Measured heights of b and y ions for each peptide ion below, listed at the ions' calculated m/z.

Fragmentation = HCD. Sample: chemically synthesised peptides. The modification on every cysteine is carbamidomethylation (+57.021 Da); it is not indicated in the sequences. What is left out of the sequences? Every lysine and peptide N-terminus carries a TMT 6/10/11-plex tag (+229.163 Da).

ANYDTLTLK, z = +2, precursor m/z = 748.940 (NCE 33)
	301.2073|36 "b1"
	376.2757|70 "y1"
	415.2502|32 "b2"
	489.3598|36 "y2"
	578.3136|17 "b3"
	590.4075|48 "y3"
	693.3405|100 "b4"
	703.4915|16 "y4"
	794.3882|31 "b5"
	804.5392|74 "y5"
	907.4723|37 "b6"
	919.5662|26 "y6"
	1008.5200|35 "b7"
	1082.6295|19 "y7"
	1121.6040|22 "b8"
	1196.6724|30 "y8"

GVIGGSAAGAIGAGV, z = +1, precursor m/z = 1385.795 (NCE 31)
	287.1917|7 "b1"
	303.1663|2 "y4"
	386.2601|37 "b2"
	416.2504|3 "y5"
	499.3441|43 "b3"
	544.3090|1 "y7"
	556.3656|18 "b4"
	613.3871|15 "b5"
	615.3461|1 "y8"
	700.4191|34 "b6"
	771.4562|46 "b7"
	842.4933|51 "b8"
	887.4581|3 "y12"
	899.5148|50 "b9"
	970.5519|100 "b10"
	1000.5422|1 "y13"
	1083.6360|59 "b11"
	1140.6575|28 "b12"
	1211.6946|23 "b13"
	1268.7161|10 "b14"

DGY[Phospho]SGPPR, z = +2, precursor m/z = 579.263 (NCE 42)
	175.1190|70 "y1"
	272.1717|24 "y2"
	345.1971|42 "b1"
	369.2245|50 "y3"
	402.2186|21 "b2"
	426.2459|19 "y4"
	513.2780|8 "y5"
	645.2483|23 "b3"
	732.2803|24 "b4"
	789.3018|100 "b5"
	813.3291|54 "y7"
	886.3546|13 "b6"

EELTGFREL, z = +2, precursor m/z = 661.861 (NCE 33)
	359.2128|50 "b1"
	488.2554|50 "b2"
	531.7927|100 "b7^2+"
	596.3140|50 "b8^2+"
	759.4086|50 "b5"

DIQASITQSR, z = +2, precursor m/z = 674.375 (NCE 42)
	175.1190|40 "y1"
	262.1510|10 "y2"
	345.1971|100 "b1"
	390.2096|6 "y3"
	458.2812|27 "b2"
	491.2572|7 "y4"
	586.3398|34 "b3"
	604.3413|3 "y5"
	657.3769|26 "b4"
	691.3734|6 "y6"
	744.4089|31 "b5"
	762.4105|9 "y7"
	857.4930|4 "b6"
	890.4690|8 "y8"
	958.5406|3 "b7"
	1003.5531|19 "y9"

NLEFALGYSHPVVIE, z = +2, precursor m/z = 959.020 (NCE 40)
	148.0604|4 "y1"
	261.1445|12 "y2"
	344.2131|55 "b1"
	360.2129|3 "y3"
	457.2972|35 "b2"
	556.3341|4 "y5"
	586.3398|91 "b3"
	681.3562|9 "b10^2+"
	729.8826|4 "b11^2+"
	733.4082|70 "b4"
	779.4168|3 "b12^2+"
	787.4167|3 "y14^2+"
	804.4453|100 "b5"
	917.5294|45 "b6"
	974.5508|69 "b7"
	1137.6141|24 "b8"
	1224.6462|24 "b9"

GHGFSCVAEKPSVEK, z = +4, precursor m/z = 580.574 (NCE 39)
	212.6289|58 "b2^2+"
	241.1397|49 "b3^2+"
	287.1917|12 "b1"
	314.6739|44 "b4^2+"
	358.1899|43 "b5^2+"
	376.2757|39 "y1"
	394.7394|8 "y5^2+"
	424.2506|25 "b2"
	438.2052|32 "b6^2+"
	481.2720|79 "b3"
	487.7394|8 "b7^2+"
	505.3183|32 "y2"
	523.2580|3 "b8^2+"
	573.3683|47 "y6^2+"
	604.3867|16 "y3"
	628.3405|25 "b4"
	637.8896|35 "y7^2+"
	673.4082|100 "y8^2+"
	691.4188|22 "y4"
	715.3725|18 "b5"
	722.9424|28 "y9^2+"
	766.4082|6 "b10^2+"
	788.4716|74 "y5"
	802.9578|11 "y10^2+"
	846.4738|11 "y11^2+"
	875.4031|7 "b6"

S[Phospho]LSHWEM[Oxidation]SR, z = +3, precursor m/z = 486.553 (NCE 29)
	175.1190|19 "y1"
	262.1510|9 "y2"
	362.6578|27 "y5^2+"
	367.6754|73 "b4^2+"
	397.1686|16 "b1"
	409.1864|25 "y3"
	431.1872|57 "y6^2+"
	460.7151|33 "b5^2+"
	474.7032|12 "y7^2+"
	510.2526|4 "b2"
	525.2364|26 "b6^2+"
	531.2453|8 "y8^2+"
	538.2290|89 "y4"
	597.2847|10 "b3"
	598.7541|8 "b7^2+"
	642.2701|4 "b8^2+"
	724.3083|100 "y5"
	734.3436|20 "b4"
	861.3672|2 "y6"

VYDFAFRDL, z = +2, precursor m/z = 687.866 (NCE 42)
	132.1019|5 "y1"
	247.1288|6 "y2"
	329.2386|47 "b1"
	403.2299|8 "y3"
	492.3019|13 "b2"
	550.2984|5 "y4"
	564.8056|6 "b7^2+"
	607.3289|100 "b3"
	621.3355|5 "y5"
	622.3191|5 "b8^2+"
	754.3973|39 "b4"
	768.4039|48 "y6"
	825.4344|32 "b5"
	883.4308|5 "y7"
	972.5028|5 "b6"
	1046.4941|10 "y8"